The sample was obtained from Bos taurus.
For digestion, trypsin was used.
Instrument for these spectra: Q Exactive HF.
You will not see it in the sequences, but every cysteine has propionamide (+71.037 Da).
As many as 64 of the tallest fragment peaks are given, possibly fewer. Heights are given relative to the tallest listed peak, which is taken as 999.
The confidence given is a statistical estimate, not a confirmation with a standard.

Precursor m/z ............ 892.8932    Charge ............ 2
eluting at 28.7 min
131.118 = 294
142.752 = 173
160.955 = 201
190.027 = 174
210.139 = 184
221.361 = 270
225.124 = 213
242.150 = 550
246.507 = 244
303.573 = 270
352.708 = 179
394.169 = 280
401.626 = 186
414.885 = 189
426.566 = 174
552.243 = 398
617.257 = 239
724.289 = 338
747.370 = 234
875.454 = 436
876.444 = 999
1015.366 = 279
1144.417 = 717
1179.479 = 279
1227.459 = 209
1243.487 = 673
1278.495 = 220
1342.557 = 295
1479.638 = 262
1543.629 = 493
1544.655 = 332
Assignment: IQGGSVVEM(+31.99)QGDEM(+15.99)TR
Chance of being right: 40%
Neutral mass: 1783.772 Da
Ions assigned: b2-NH3 (225.124), b2 (242.150), y4 (552.243), y6 (724.289), y8 (1015.366), y9 (1144.417), y10 (1243.487), y11 (1342.557), y14-CH4SO (1479.638), y14 (1543.629)